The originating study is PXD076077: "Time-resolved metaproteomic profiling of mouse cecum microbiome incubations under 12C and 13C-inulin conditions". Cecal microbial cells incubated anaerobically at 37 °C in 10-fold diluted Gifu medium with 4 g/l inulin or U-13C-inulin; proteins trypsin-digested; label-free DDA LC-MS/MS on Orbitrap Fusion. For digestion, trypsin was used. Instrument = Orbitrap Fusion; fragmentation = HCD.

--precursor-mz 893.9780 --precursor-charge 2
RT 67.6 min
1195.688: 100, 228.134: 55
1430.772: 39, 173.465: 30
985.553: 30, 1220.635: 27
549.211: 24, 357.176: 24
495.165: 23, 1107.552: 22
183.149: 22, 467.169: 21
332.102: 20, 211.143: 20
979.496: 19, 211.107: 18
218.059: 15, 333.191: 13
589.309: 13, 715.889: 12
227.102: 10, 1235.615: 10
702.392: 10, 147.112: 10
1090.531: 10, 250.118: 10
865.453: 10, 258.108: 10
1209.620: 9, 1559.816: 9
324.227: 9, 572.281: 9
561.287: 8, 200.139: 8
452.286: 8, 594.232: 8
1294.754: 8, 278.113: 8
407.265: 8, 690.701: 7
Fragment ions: 228.134 b2 | 1430.772 y11 | 1220.635 y9 | 357.176 b3 | 1107.552 y8 | 183.149 internal PI-28 | 211.143 internal PI | 979.496 y7 | 211.107 b2-17 | 333.191 y2 | 589.309 y4 | 715.889 y11(2+) | 227.102 internal EP | 702.392 y5 | 147.112 y1 | 1090.531 y8-17 | 250.118 internal NY-28 | 865.453 y6 | 258.108 internal QE | 1559.816 y12 | 324.227 internal PII | 572.281 y4-17 | 200.139 a2 | 452.286 internal PIIQ | 278.113 internal NY
Ranking: {"VQEPIIQNYIQQWK": "high"}
PTMs: none | Elemental formula: C83H127N21O23 | Monoisotopic mass: 1785.9414 Da | Intensity explained: 56% | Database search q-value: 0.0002 | Order taken from the database: V1-Q2, P4-I5